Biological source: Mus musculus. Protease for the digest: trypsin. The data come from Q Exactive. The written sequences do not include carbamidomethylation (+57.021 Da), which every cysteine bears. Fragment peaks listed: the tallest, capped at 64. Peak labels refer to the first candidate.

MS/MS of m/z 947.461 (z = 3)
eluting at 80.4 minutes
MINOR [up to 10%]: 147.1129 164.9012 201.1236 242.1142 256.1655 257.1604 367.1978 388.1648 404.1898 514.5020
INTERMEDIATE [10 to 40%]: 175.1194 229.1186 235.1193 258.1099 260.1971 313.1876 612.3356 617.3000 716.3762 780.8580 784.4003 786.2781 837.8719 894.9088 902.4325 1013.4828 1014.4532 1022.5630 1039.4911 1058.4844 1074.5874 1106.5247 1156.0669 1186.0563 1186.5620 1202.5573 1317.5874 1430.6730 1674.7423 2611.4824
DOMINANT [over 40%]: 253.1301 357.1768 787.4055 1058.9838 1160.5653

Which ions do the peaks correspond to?
175.1194: y1+, 404.1898: y3+, 617.3000: y5+, 716.3762: y6+, 787.4055: y7+, 902.4325: y8+, 1039.4911: y9+, 1202.5573: y10+, 1317.5874: y11+, 1430.6730: y12+, 1674.7423: y14+, 837.8719: y14++, 1058.4844: y18++, 1186.0563: y21++, 229.1186: b2+, 357.1768: b3+, 612.3356: b6+, 1014.4532: y17-NH3++, 1160.5653: b21-H2O++, 201.1236: a2+, 256.1655: IAA internal, 258.1099: EQ internal, 313.1876: QIA internal, 1058.9838: y18++ isotope

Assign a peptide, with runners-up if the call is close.
VEQIAAIAQELN(+0.98)ELDYHDAVNVNDR (90%)

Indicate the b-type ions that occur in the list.
b2, b3 and b6.

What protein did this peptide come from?
Alpha-actinin-2 (Actn2, Q9JI91), residues 458 to 482.

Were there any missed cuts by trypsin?
No.

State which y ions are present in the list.
y1, y3, y5, y6, y7, y8, y9, y10, y11, y12, y14, y18 and y21.